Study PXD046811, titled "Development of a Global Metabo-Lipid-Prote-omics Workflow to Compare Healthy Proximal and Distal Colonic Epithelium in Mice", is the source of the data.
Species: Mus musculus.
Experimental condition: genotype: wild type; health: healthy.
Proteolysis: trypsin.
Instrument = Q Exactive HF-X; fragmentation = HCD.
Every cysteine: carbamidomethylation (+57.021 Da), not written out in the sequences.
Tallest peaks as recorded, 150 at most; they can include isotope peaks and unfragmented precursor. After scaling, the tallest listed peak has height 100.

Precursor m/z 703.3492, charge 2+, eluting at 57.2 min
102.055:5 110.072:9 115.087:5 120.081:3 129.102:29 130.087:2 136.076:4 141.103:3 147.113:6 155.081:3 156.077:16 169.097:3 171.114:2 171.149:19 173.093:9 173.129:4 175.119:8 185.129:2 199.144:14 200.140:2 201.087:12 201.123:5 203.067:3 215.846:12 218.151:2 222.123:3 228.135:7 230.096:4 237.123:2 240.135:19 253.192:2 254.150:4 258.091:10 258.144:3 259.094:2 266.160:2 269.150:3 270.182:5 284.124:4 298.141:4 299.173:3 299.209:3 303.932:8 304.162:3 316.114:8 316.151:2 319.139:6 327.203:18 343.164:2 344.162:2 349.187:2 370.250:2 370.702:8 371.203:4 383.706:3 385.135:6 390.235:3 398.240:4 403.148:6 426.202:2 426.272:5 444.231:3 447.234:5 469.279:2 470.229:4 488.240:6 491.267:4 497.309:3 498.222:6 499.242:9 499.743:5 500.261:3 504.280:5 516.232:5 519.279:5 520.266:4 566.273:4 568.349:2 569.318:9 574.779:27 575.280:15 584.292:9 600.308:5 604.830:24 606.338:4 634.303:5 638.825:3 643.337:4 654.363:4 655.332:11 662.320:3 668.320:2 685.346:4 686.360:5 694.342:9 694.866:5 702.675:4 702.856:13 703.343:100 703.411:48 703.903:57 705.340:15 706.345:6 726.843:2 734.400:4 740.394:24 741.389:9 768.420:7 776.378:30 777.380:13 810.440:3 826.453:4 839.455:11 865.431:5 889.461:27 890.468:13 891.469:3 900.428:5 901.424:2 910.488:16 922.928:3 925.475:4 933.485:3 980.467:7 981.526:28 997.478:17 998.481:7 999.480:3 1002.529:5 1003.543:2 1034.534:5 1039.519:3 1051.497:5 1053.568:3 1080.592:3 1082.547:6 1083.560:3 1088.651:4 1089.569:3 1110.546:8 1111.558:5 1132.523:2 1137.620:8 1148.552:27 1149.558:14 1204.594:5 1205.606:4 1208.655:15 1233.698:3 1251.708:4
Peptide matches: {"EKPADMQNFGLR": "99%"}
Modified residues: none
Theoretical neutral mass: 1404.6820 Da
Precursor error: +1.3 ppm
Share of listed intensity explained: 15%
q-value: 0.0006
Protein: SWI/SNF complex subunit SMARCC2 (Smarcc2, Q6PDG5)
Location: 567-578
Protein's organism: Mus musculus
Observed mass: 1404.684 Da
Stretches of unproven order: N8-L11
Fragment annotation: 175.12 (y1); 606.34 (y5); 734.40 (y6); 865.43 (y7); 980.47 (y8); 1051.50 (y9); 1148.55 (y10); 574.78 (y10²⁺); 638.83 (y11²⁺); 258.14 (b2); 566.27 (y10-NH3²⁺); 240.14 (b2-H2O); 102.06 (a1); 327.20 (a3); 694.34 (precursor-H2O²⁺); 120.08 (immonium F); 575.28 (y10²⁺ iso1); 1149.56 (y10 iso1)
Another precursor seems to contribute: VVAGVAAALAHKYH, charge 2, m/z 703.90; its peaks: 156.08 (y1); 199.14 (b2); 270.18 (b3); 319.14 (y2); 426.27 (b5); 447.23 (y3); 497.31 (b6); 568.35 (b7); 584.29 (y4); 655.33 (y5); 768.42 (y6); 839.46 (y7); 910.49 (y8); 981.53 (y9); 1080.59 (y10); 1088.65 (b12); 1137.62 (y11); 1208.66 (y12)